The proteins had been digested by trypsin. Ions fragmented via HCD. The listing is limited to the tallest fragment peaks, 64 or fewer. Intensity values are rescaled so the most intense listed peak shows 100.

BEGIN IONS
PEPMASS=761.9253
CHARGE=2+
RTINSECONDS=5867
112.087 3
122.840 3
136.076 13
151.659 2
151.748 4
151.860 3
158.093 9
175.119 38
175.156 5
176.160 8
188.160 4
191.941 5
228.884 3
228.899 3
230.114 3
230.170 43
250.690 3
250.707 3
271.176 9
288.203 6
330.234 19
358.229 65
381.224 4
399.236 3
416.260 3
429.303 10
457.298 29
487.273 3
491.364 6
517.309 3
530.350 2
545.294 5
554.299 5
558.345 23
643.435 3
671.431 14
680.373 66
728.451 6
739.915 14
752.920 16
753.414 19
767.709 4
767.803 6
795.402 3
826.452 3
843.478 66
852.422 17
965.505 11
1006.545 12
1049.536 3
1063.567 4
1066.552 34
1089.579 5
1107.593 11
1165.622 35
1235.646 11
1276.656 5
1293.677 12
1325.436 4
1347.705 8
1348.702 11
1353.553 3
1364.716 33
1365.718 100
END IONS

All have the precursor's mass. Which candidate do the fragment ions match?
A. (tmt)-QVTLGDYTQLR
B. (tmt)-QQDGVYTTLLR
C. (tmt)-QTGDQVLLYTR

Pick A, (tmt)-QVTLGDYTQLR.

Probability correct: 0.99
Identified fragments:
  112.087 immonium R-NH3
  136.076 immonium Y
  158.093 y1-NH3
  175.119 y1
  230.114 int TQ
  230.170 intact tag
  271.176 y2-NH3
  288.203 y2
  330.234 a1
  358.229 b1
  399.236 y3-NH3
  416.260 y3
  429.303 a2
  457.298 b2
  517.309 y4
  530.350 a3
  558.345 b3
  643.435 a4
  671.431 b4
  680.373 y5
  728.451 b5
  752.920 parent-H2O(2+)
  753.414 parent-NH3(2+)
  795.402 y6
  826.452 b6-NH3
  843.478 b6
  852.422 y7
  965.505 y8
  1006.545 b7
  1049.536 y9-NH3
  1066.552 y9
  1089.579 b8-H2O
  1107.593 b8
  1165.622 y10
  1235.646 b9